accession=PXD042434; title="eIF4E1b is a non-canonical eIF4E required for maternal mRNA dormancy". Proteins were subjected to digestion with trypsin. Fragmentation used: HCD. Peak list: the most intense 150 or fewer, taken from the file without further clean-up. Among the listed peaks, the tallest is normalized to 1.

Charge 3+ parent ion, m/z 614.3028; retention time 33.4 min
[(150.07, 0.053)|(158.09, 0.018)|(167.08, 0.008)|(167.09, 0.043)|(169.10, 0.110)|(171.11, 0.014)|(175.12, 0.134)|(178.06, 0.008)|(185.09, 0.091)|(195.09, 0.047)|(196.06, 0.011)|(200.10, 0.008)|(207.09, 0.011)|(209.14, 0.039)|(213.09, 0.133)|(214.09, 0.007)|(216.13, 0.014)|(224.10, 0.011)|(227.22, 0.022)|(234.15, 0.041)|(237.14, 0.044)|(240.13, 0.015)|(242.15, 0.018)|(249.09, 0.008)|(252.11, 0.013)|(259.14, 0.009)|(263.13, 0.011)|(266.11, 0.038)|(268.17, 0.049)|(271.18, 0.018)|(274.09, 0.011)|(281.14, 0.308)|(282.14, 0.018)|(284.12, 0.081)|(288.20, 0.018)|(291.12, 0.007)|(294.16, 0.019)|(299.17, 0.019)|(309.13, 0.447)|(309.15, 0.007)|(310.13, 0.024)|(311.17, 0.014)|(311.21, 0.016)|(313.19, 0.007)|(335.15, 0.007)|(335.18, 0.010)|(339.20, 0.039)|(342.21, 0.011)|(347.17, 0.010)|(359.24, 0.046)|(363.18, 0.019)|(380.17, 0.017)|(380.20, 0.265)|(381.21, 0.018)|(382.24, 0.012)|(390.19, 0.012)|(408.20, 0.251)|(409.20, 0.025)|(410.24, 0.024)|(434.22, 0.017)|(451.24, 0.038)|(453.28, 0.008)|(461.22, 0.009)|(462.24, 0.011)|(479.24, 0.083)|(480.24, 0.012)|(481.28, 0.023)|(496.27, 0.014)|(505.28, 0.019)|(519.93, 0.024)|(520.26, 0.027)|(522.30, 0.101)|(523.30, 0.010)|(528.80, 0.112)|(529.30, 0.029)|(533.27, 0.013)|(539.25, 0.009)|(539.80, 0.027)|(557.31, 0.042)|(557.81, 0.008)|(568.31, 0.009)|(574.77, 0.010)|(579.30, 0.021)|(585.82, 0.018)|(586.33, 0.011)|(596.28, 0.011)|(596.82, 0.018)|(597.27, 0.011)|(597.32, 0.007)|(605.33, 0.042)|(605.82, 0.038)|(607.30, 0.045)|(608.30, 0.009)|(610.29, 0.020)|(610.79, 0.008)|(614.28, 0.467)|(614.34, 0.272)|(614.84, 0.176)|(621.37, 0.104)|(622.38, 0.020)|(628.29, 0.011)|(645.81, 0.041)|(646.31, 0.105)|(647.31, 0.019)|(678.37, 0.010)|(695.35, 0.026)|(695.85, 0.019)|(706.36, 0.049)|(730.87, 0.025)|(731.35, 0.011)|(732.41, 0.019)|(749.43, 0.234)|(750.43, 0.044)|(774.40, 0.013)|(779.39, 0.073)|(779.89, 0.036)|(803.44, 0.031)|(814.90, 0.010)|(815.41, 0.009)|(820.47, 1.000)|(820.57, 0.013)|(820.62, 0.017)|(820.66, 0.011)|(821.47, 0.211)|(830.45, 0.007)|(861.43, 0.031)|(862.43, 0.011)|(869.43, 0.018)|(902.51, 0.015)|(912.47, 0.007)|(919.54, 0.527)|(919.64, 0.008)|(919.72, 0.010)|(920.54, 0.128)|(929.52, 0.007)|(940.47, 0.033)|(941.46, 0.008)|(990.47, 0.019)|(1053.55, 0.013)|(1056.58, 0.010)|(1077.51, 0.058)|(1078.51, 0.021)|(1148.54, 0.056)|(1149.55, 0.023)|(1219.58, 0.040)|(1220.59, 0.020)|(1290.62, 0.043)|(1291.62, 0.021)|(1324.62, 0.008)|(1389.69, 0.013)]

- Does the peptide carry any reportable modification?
  Nope.

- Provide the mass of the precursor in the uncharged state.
  By the relation M = (m/z − 1.00728) × 3, M is 1839.887 Da.

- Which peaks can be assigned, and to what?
  213.09: b2, 646.31: y6, 185.09: a2, 284.12: b3, 779.39: y16^2+, 1077.51: y10, 1148.54: y11, 1290.62: y13, 234.15: y2, 645.81: y13^2+, 1219.58: y12, 266.11: b3-H2O, 779.89: y16^2+ isotope, 861.43: y8, 520.26: y16^3+ isotope, 695.35: y14^2+, 730.87: y15^2+, 519.93: y16^3+, 1149.55: y11 isotope, 1078.51: y10 isotope, 1291.62: y13 isotope, 1220.59: y12 isotope, 610.29: y12^2+, 990.47: y9, 695.85: y14^2+ isotope, 647.31: y6 isotope, 434.22: y4, 216.13: y2-H2O, 774.40: y7, 1389.69: y14, 533.27: b6-H2O, 862.43: y8 isotope, 731.35: b16-NH3^2+, 628.29: y6-H2O, 814.90: y17^2+, 574.77: y11^2+, 815.41: y17^2+ isotope, 539.25: y10^2+, 610.79: y12^2+ isotope, 214.09: b2 isotope

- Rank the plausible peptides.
  * DPAPAVAAASESKPDAESK (99%)
Further peaks fit a co-eluting peptide: GGGHVAQVYAIR, 2+, precursor 614.33. Ions: 175.12: y1, 288.20: y2, 309.13: b4, 359.24: y3, 408.20: b5, 479.24: b6, 522.30: y4, 607.30: b7, 621.37: y5, 706.36: b8, 749.43: y6, 820.47: y7, 869.43: b9, 919.54: y8, 940.47: b10, 1053.55: b11